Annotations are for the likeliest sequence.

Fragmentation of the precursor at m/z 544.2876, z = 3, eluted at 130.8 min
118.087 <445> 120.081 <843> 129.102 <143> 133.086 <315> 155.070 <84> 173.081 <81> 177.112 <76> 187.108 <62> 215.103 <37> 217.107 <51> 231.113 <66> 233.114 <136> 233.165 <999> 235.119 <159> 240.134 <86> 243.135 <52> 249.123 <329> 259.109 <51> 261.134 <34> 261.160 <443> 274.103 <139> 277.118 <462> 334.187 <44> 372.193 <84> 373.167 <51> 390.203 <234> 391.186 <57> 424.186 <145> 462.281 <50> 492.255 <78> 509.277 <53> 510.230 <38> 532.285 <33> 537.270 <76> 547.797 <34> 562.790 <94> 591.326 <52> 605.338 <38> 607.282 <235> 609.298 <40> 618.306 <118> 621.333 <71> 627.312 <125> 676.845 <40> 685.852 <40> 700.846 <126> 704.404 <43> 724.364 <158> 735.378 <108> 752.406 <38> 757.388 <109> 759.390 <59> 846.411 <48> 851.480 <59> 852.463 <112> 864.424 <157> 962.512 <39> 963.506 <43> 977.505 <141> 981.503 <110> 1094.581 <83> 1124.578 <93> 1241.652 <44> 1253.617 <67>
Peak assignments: a2 233.165, Imm-F 120.081, int. FE 277.118, y1 118.087, b2 261.160, int. FE-CO 249.123, int. PHVTGD 607.282, b3 390.203, int. PH 235.119, y7 724.364, int. FEF 424.186, int. TGD 274.103, y2 233.114, y6 627.312, y8 852.463, y9 981.503, b13^2 757.388, b9-NH3^2 562.790, b9-NH3 1124.578, b3-H2O 372.193, y10 1094.581, int. EKPH 492.255, b4 537.270, y11^2 621.333, y13^2 759.390, y4 391.186, a4 509.277, int. LE 243.135, y4-H2O 373.167, int. FE-H2O 259.109, int. KPHV 462.281, int. PHV 334.187, y11 1241.652, y12^2 685.852, y12-H2O^2 676.845, y6-H2O 609.298, y2-H2O 215.103, y10^2 547.797
Candidate peptides:
#1 LFEFLEKPHVTGDV, confident, 99%
Error: +0.4 ppm; Matched intensity: 75%; Measured neutral mass: 1629.841 Da

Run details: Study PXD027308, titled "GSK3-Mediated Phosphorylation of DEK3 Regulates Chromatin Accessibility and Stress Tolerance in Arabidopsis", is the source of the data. The sample under study is from Arabidopsis thaliana. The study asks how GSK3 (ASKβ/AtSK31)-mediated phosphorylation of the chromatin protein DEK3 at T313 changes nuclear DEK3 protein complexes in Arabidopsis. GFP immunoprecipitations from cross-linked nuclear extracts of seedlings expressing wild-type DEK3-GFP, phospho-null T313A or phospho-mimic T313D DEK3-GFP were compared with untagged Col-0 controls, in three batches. The sample: material: seedling nuclei; time: 10 days old; genotype: DEK3 T313D-GFP (phospho-mimic); treatment: GFP immunoprecipitation; extract: anti-GFP pull-down of cross-linked nuclear extract. Protease: trypsin. Setup: Q Exactive, HCD.